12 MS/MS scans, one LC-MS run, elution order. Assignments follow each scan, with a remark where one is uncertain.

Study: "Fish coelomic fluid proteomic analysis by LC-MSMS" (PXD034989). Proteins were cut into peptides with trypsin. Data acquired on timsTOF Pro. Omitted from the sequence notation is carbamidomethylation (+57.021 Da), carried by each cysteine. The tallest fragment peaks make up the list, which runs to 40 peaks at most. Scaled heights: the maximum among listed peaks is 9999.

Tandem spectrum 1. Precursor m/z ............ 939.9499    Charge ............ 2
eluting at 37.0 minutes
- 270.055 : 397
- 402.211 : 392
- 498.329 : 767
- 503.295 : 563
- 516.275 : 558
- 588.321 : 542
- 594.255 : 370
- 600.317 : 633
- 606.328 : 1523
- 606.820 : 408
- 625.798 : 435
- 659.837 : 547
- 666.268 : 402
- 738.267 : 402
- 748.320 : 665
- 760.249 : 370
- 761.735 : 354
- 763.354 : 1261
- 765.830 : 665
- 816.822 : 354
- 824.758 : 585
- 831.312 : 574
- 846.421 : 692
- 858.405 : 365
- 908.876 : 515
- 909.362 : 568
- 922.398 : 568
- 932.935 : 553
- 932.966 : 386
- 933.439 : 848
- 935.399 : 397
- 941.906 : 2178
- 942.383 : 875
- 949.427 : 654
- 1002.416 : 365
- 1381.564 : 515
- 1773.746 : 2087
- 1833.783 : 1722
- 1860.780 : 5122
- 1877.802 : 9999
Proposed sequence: GTILISSEEGETEANNSK (confidence 60%)
Peak assignments: 763.35 -> y7; 498.33 -> b5; 949.43 -> y9; 1381.56 -> y13

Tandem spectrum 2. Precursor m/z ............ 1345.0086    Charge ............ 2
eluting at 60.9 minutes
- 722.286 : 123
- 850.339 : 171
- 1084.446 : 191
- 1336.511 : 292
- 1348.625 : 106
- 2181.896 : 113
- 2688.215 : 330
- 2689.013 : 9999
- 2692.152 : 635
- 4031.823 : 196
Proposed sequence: SGTIFDSCGCCSLCAYGAGESCGGR (confidence 60%)
Peak assignments: 2689.01 -> precursor; 1336.51 -> precursor-NH3++; 1084.45 -> y11; 850.34 -> y9; 722.29 -> y7

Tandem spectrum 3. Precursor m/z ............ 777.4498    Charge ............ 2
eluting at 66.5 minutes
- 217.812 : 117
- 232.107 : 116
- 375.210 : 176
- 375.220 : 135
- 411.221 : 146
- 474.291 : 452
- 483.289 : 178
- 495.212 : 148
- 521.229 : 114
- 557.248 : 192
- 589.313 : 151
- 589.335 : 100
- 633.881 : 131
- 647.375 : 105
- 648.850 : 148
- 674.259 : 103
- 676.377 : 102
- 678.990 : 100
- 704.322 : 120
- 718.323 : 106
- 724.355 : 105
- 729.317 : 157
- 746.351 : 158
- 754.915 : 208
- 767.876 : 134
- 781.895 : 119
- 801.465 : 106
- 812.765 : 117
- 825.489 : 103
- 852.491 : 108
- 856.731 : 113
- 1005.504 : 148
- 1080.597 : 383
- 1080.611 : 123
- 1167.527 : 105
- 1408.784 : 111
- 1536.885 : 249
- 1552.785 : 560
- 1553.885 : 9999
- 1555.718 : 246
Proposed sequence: RKPLEEVLDVLDK (confidence 90%)
PTMs: none | Mass error: +1.7 ppm | Explained intensity: 69%
Peak assignments: 1553.89 -> precursor; 474.29 -> y4; 483.29 -> b8++; 589.31 -> y5; 375.22 -> y3; 1080.61 -> b9; 852.49 -> b7; 801.47 -> y7

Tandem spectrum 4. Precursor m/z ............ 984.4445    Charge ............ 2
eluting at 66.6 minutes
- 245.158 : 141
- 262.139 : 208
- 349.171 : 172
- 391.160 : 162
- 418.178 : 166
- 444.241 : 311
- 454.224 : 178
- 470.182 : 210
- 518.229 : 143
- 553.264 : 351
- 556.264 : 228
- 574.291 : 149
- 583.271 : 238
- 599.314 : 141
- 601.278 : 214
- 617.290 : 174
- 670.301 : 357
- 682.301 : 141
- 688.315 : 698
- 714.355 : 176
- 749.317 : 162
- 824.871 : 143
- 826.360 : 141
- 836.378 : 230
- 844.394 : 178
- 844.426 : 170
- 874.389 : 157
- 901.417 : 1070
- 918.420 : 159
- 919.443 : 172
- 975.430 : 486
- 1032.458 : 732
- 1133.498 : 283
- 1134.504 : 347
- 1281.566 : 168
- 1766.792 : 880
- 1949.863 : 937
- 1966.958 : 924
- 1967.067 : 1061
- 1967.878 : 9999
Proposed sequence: AETGLESFTMGMNHLSDK (confidence 99%)
PTMs: none | Mass error: -1.0 ppm | Explained intensity: 69%
Peak assignments: 1967.88 -> precursor; 901.42 -> y8; 1032.46 -> y9; 688.32 -> b7; 975.43 -> precursor-H2O++; 670.30 -> b7-H2O; 1134.50 -> y10 isotope; 444.24 -> y4-H2O; 1133.50 -> y10; 583.27 -> b6-H2O; 601.28 -> b6; 262.14 -> y2; 454.22 -> b5-H2O; 844.39 -> y7; 349.17 -> y3; 918.42 -> b9-H2O; 824.87 -> y15-H2O++; 599.31 -> y5

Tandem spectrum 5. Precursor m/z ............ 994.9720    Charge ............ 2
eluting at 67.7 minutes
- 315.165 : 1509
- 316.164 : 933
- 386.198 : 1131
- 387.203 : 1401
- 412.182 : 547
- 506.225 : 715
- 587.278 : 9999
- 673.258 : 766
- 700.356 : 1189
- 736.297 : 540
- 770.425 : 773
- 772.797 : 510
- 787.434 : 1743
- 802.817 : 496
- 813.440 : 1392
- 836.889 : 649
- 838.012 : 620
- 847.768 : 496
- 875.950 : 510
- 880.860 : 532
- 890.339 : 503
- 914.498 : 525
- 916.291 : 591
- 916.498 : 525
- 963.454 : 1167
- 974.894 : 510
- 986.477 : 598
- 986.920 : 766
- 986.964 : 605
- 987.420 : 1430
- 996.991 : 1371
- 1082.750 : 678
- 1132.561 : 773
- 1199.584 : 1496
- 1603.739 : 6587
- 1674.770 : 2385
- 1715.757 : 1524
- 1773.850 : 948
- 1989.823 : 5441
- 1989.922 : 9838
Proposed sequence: SQVAPQDMSMTLLPGEER (confidence 90%)
PTMs: none | Mass error: -2.4 ppm | Explained intensity: 42%
Peak assignments: 587.28 -> y5; 1603.74 -> y14; 1674.77 -> y15; 315.17 -> b3; 813.44 -> y7; 700.36 -> y6; 386.20 -> b4; 1773.85 -> y16; 1132.56 -> y10; 412.18 -> APQD internal; 914.50 -> y8

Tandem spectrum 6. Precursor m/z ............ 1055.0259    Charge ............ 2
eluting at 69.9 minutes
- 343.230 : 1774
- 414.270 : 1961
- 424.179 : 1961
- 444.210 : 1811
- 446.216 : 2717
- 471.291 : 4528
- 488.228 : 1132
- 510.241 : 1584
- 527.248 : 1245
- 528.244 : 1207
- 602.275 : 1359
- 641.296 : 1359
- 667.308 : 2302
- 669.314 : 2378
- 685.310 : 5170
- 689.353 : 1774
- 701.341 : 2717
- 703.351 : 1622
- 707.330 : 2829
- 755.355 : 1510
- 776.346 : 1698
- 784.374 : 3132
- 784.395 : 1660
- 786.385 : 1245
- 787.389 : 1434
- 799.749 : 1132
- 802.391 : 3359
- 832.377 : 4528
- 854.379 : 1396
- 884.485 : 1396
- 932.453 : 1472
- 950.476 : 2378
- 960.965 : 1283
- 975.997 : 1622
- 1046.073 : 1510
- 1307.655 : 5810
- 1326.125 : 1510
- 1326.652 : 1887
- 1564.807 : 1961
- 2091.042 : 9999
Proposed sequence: GTGEVTGTVFFEQEGVGAPVK (confidence 90%)
PTMs: none | Mass error: -2.5 ppm | Explained intensity: 38%
Peak assignments: 1307.66 -> y12; 685.31 -> b8-H2O; 471.29 -> y5; 802.39 -> b9; 784.37 -> b9-H2O; 414.27 -> y4; 1564.81 -> y15; 444.21 -> b5; 343.23 -> y3; 976.00 -> y19++; 884.49 -> y9; 602.28 -> b7; 527.25 -> b6-H2O

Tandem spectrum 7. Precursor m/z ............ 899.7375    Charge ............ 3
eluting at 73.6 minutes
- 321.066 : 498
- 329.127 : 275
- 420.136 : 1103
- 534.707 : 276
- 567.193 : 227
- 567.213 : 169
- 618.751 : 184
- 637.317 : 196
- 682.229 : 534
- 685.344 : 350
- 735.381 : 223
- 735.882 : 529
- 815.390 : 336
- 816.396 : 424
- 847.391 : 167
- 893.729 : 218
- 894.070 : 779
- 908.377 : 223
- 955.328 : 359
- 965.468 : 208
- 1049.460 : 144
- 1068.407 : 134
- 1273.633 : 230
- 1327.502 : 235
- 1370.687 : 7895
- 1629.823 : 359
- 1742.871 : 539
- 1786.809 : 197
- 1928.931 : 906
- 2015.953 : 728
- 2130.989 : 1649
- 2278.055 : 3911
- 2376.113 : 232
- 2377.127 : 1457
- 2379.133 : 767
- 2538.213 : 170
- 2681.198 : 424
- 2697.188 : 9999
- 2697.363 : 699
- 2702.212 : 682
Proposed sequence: CCVFDSDALCVPPDFTKPGVCPR (confidence 99%)
PTMs: only the fixed ones | Mass error: +1.9 ppm | Explained intensity: 84%
Peak assignments: 2697.19 -> precursor; 1370.69 -> y12; 2278.06 -> y20; 2130.99 -> y19; 2377.13 -> y21; 420.14 -> b3; 1928.93 -> y17; 894.07 -> precursor-NH3+++; 2015.95 -> y18; 1742.87 -> y15; 682.23 -> b5; 321.07 -> b2; 955.33 -> b8; 685.34 -> y6; 815.39 -> y14++; 1327.50 -> b11; 1273.63 -> y11; 735.38 -> y13++; 893.73 -> precursor-H2O+++; 637.32 -> y11++; 567.21 -> b4; 1068.41 -> b9

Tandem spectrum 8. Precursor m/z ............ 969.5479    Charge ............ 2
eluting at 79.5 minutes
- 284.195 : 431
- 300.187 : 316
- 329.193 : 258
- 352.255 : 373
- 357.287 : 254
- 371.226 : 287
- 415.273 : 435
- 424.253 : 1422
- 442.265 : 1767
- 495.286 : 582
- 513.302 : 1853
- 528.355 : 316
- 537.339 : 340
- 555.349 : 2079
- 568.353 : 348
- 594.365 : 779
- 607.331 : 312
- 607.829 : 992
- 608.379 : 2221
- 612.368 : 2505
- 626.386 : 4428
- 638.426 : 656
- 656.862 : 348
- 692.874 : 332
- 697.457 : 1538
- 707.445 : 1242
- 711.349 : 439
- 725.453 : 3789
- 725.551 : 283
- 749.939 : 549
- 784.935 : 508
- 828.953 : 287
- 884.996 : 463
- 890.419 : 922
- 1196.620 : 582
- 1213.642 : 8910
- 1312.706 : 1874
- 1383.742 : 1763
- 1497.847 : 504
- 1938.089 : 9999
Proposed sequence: GIISALAVPLLEEENNKK (confidence 90%)
PTMs: none | Mass error: -1.1 ppm | Explained intensity: 77%
Peak assignments: 1938.09 -> precursor; 1213.64 -> y10; 626.39 -> b7; 725.45 -> b8; 608.38 -> b7-H2O; 555.35 -> b6; 1312.71 -> y11; 442.27 -> b5; 1383.74 -> y12; 697.46 -> a8; 424.25 -> b5-H2O; 707.45 -> b8-H2O; 890.42 -> y7; 1196.62 -> y10-NH3; 711.35 -> PLLEEE internal; 284.20 -> b3; 656.86 -> y11++; 537.34 -> b6-H2O; 371.23 -> b4

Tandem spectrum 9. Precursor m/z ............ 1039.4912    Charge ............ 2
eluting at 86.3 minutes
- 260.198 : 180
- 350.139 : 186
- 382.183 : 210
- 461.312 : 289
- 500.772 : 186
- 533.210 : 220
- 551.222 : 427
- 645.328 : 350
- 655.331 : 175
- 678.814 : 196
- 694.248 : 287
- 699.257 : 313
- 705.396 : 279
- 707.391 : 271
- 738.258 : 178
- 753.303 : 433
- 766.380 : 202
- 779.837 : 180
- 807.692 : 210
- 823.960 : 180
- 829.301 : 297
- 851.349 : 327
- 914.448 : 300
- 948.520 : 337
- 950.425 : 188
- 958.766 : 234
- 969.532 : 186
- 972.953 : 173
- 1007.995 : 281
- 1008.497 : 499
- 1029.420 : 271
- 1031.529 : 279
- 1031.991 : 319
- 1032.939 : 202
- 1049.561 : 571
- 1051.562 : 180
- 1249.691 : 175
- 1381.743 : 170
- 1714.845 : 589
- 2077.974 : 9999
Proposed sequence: SYGGWMM(+15.99)SLTSGVNSMLLK (confidence 55%); alternatively SYGGWM(+15.99)MSLTSGVNSMLLK (confidence 30%)
Peak assignments under the best match: 2077.97 -> precursor; 1049.56 -> y10; 551.22 -> b5; 948.52 -> y9; 914.45 -> y17++; 829.30 -> b7; 705.40 -> y6; 1029.42 -> b9; 533.21 -> b5-H2O; 260.20 -> y2; 1249.69 -> y12

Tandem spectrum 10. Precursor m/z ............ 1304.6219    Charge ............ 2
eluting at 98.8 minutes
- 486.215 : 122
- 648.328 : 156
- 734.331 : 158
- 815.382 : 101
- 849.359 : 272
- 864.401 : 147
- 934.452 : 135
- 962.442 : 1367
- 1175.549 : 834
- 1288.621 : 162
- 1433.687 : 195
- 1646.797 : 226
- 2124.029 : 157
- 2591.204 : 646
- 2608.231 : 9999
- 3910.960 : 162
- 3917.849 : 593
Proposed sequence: AEDGIFTDIPFNIPDVSEMGVWR (confidence 90%)
PTMs: none | Mass error: -0.9 ppm | Explained intensity: 90%
Peak assignments: 2608.23 -> precursor; 962.44 -> b9; 1175.55 -> y10; 849.36 -> b8; 1646.80 -> y14; 1433.69 -> b13; 1288.62 -> y11; 734.33 -> b7; 648.33 -> y5; 864.40 -> y7; 934.45 -> a9; 486.22 -> b5; 815.38 -> y14-NH3++

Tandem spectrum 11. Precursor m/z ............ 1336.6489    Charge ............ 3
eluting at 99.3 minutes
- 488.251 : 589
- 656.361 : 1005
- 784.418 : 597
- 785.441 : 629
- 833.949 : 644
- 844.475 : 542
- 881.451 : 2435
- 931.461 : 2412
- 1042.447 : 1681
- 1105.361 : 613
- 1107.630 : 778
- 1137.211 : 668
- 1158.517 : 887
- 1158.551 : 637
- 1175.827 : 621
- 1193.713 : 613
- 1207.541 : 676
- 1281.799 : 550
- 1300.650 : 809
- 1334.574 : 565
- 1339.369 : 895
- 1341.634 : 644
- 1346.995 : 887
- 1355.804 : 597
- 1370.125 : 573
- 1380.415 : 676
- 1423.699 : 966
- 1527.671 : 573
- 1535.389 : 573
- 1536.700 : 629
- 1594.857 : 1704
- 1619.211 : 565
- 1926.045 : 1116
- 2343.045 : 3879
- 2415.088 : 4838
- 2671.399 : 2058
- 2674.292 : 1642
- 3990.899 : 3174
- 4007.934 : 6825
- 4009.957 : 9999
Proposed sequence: NLDSLLQM(+15.99)PYGCGEQNM(+15.99)VLFAPNIYILNYLQSTR (confidence 90%)
PTMs: oxidation on M8 and oxidation on M17 | Mass error: -0.5 ppm | Explained intensity: 36%
Peak assignments: 4007.93 -> precursor; 2343.05 -> b20; 881.45 -> y7; 931.46 -> b8; 1594.86 -> y13; 1926.05 -> y16; 656.36 -> b6; 1300.65 -> y22++; 1107.63 -> y9; 784.42 -> b7; 488.25 -> PNIY internal

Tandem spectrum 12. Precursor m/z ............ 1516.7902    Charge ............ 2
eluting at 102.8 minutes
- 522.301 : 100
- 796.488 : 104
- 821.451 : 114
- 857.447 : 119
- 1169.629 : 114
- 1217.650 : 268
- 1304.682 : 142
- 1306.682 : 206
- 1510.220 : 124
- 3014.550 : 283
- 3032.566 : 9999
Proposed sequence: ASLEGGDIISLITTDLESPEGLAIDYLAR (confidence 60%)
Peak assignments: 3032.57 -> precursor; 1217.65 -> y11; 1304.68 -> y12; 821.45 -> y7; 1169.63 -> b12; 522.30 -> y4